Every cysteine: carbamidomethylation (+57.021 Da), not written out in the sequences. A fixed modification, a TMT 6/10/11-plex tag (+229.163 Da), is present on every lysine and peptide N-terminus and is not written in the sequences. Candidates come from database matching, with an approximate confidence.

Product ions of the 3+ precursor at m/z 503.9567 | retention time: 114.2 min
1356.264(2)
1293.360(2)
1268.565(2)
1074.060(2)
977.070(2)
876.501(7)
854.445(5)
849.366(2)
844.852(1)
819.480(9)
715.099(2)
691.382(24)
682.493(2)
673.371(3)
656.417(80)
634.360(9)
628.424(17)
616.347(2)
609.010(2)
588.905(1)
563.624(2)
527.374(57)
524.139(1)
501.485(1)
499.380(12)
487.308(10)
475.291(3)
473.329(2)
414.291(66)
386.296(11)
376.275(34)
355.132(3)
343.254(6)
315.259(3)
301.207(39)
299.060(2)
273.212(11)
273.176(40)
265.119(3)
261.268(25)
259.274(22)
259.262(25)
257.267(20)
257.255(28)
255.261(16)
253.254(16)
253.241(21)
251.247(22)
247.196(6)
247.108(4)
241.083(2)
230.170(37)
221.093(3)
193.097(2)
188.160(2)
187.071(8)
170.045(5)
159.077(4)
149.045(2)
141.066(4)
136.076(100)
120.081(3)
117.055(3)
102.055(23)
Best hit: ALLEYGEEK, 99%
PTMs: only the fixed ones
Formula: C63[13C]8H114N12[15N]2O21
Mass error: -0.6 ppm
Share of listed intensity explained: 65%
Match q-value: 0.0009
Protein: Uncharacterized protein (MGAL_10B092382B, A0A8B6HP92)
Order not shown by the fragments: none
Assignments:
y1 376.28
y3 634.36
y4 691.38
y5 854.45
b1 301.21
b2 414.29
b3 527.37
b4 656.42
b5 819.48
b6 876.50
y2-H2O 487.31
y3-H2O 616.35
y4-H2O 673.37
a1 273.21
a2 386.30
a3 499.38
a4 628.42
int(GE-CO) 159.08
int(GE) 187.07
int(YG-CO) 193.10
int(YG) 221.09
E immonium 102.06
Y immonium 136.08
whole tag 230.17

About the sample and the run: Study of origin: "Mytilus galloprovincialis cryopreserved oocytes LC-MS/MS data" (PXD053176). This one is from Mytilus galloprovincialis. Sample details: material: oocytes; multiplexed conditions: seawater control, DMSO 1.5 M, ethylene glycol 1.5 M, each cryoprotectant with flash freezing or monitored slow freezing; fraction: 3. Proteolysis was carried out with trypsin. Acquired on LTQ Orbitrap Elite.